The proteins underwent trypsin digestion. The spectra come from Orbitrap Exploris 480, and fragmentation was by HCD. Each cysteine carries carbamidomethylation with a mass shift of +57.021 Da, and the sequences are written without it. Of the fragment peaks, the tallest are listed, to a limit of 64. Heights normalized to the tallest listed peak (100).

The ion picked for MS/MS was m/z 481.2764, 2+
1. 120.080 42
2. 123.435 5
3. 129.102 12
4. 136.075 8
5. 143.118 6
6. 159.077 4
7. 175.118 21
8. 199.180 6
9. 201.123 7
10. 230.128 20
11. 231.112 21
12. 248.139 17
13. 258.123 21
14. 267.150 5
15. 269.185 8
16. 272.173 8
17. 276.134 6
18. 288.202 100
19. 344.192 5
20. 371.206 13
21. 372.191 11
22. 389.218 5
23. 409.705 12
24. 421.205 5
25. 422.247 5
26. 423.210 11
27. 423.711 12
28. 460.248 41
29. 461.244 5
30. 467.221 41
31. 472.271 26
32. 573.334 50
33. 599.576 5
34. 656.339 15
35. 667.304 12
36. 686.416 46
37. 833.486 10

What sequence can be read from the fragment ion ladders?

The precursor, m/z 481.2764 with charge state 2+, has neutral mass 960.538 Da.

y-ion series, C-terminus onward, starting at 19.018 (water plus a proton):
y1 175.118: +156.100 = R
y2 288.202: +113.084 = L/I
y4 460.248: +172.046 = a mass that would fit D + G
y5 573.334: +113.086 = L/I
y6 686.416: +113.082 = L/I
y7 833.486: +147.070 = F
Remainder from the last y ion to MH+: 128.06 = Q

b-ion series, N-terminus onward, starting at 1.007 (a proton):
b2 276.134: +275.127 = a mass that would fit F + Q, or K + M(+15.99)
b3 389.218: +113.084 = L/I

Partial sequence: QFLL[172.046]LR. L stands for leucine or isoleucine, which have the same mass.

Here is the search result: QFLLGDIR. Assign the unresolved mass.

The gap of 172.046 is GD, calculated 172.048.
Total: 960.539 Da calculated, 960.538 Da from the precursor.

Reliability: very high, 99%
Fragment assignments: F immonium = 120.080 | y1 = 175.118 | a2 = 248.139 | b2-H2O = 258.123 | b2 = 276.134 | y2 = 288.202 | b3-H2O = 371.206 | b3-NH3 = 372.191 | b3 = 389.218 | y4 = 460.248 | p-H2O^2 = 472.271 | y5 = 573.334 | b6-H2O = 656.339 | y6 = 686.416 | y7 = 833.486